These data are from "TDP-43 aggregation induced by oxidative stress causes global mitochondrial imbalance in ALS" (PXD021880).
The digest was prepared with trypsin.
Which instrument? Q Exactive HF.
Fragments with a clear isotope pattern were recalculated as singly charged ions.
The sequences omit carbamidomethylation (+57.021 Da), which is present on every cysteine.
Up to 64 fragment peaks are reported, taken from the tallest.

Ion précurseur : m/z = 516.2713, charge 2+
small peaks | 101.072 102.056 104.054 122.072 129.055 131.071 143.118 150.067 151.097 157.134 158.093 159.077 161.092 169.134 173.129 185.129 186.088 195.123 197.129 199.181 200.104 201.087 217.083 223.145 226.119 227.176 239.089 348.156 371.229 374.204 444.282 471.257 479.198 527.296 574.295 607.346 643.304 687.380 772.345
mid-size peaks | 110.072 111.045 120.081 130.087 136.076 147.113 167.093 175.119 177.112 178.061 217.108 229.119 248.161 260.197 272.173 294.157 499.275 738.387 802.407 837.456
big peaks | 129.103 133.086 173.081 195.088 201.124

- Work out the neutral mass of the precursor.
  Neutral mass = 2 × (m/z − 1.00728) = 1030.528 Da.

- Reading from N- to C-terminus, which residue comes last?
  Lysine [K].

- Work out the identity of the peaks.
  195.088: b_2, 129.103: y_1-H2O, 147.113: y_1, 260.197: y_2, 130.087: y_1-NH3, 294.157: b_3, 167.093: a_2, 120.081: immonium F, 837.456: y_7, 110.072: immonium H, 738.387: y_6, 102.056: immonium E, 479.198: internal MFAE, 104.054: immonium M, 348.156: internal FAE, 772.345: b_7, 371.229: y_3-H2O, 607.346: y_5, 643.304: b_6

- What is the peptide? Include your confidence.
  GHVMFAEIK - 0.99